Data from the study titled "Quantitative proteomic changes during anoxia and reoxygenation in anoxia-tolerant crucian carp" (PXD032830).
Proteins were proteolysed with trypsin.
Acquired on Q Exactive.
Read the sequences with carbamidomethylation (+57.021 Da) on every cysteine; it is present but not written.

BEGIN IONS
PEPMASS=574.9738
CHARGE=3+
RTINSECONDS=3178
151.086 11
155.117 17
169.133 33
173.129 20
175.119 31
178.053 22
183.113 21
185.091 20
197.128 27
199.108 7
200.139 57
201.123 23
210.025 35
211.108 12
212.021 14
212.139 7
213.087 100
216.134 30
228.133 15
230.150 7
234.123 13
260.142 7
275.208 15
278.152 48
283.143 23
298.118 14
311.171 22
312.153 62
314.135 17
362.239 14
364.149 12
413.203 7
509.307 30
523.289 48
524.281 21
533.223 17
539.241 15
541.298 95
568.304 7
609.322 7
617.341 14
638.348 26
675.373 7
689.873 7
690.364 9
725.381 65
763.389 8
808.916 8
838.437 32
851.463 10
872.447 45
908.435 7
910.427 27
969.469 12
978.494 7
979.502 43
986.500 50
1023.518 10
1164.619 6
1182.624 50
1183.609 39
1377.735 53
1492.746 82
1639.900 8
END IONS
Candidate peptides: {"KTPDVPVNFSEFSKK": "almost certain, 99%"}
Chemical formula: C79H123N19O24; Monoisotopic mass: 1721.8988 Da; Error: +0.4 ppm; Explained intensity: 37%; Bond coverage: 9 of 14; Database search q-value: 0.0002; Stretches of unproven order: K1-T2, P3-V5, S10-E11
Annotated peaks: b5 = 541.298, y6 = 725.381, int(PDV) = 312.153, y10 = 1182.624, y8 = 986.500, b5-H2O = 523.289, y7 = 872.447, y4 = 509.307, b6 = 638.348, int(PVN) = 311.171, int(TPD) = 314.135, y2 = 275.208, y3 = 362.239, int(FSE) = 364.149, y8-NH3 = 969.469, b8 = 851.463, int(TPDV) = 413.203, b2-H2O = 212.139, b2 = 230.150, y10-H2O = 1164.619